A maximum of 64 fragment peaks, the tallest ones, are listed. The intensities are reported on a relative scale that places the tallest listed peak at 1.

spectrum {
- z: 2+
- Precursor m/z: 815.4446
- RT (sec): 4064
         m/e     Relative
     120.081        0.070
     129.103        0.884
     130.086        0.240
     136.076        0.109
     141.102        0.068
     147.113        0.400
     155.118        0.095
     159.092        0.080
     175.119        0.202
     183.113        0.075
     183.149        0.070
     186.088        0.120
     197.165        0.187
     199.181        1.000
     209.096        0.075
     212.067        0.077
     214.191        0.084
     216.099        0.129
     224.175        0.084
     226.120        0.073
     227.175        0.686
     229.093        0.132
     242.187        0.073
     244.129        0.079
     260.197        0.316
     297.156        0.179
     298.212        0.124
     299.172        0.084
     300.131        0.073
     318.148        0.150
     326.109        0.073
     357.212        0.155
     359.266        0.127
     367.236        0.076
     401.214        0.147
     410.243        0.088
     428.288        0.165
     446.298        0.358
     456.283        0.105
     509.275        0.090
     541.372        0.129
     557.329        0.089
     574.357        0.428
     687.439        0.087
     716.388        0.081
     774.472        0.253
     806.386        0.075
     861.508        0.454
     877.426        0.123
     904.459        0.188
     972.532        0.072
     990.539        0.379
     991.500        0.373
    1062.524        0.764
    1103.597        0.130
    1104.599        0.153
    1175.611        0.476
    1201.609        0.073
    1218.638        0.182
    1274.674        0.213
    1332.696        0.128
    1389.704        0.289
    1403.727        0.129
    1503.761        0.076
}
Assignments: 147.113 is y(1) | 260.197 is y(2) | 359.266 is y(3) | 446.298 is y(4) | 574.357 is y(5) | 687.439 is y(6) | 774.472 is y(7) | 861.508 is y(8) | 990.539 is y(9) | 1104.599 is y(10) | 1218.638 is y(11) | 1332.696 is y(12) | 1403.727 is y(13) | 227.175 is b(2) | 298.212 is b(3) | 129.103 is y(1)-H2O | 130.086 is y(1)-NH3 | 242.187 is y(2)-H2O | 428.288 is y(4)-H2O | 557.329 is y(5)-NH3 | 972.532 is y(9)-H2O | 1201.609 is y(11)-NH3 | 509.275 is b(5)-NH3 | 199.181 is a(2) | 186.088 is int. AN | 216.099 is int. QS | 229.093 is int. NN | 299.172 is int. LAN | 300.131 is int. ANN
Interpretation: LLANNNESSIQSVIK (confidence 99%)
Theoretical neutral mass: 1628.8733 Da
Bonds covered: 13 of 14
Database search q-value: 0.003
Specificity: one end was not made by the enzyme

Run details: For digestion, trypsin was used. MS2 spectra: HCD, acquired on Q Exactive.